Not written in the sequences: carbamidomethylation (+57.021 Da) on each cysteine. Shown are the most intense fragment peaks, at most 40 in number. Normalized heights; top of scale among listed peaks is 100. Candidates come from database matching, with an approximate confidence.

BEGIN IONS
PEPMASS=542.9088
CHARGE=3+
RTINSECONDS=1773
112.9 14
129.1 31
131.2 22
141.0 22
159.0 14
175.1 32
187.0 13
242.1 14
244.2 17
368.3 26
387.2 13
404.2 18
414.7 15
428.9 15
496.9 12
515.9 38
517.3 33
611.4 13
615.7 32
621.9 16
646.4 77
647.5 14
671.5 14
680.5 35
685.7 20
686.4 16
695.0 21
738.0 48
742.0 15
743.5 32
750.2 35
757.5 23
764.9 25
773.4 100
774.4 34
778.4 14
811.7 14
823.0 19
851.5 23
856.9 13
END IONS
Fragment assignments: 175.1: y1 +R, 685.7: y11²⁺, 387.2: b4, 743.5: b7 +LDQ, 428.9: b8²⁺ +L
Sequence: EAGELDQLM(+15.99)M(+15.99)SSQR (0.90)
Mods: oxidation on M9 and oxidation on M10 | Elemental formula: C63H107N19O27S2 | Precursor mass error: +1.3 ppm | Intensity explained: 11% | Bond coverage: 5 of 13 | Species: Toxoplasma gondii | Neutral mass: 1625.705 Da | Order taken from the database: E1-G3, L5-Q7, M9-Q13

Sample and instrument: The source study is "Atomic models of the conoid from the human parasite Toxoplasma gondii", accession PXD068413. The sample was prepared from Toxoplasma gondii. Peptides were generated by digestion with trypsin. For these measurements the instrument was Orbitrap Eclipse. Expect fragment mass errors of up to 0.5 m/z.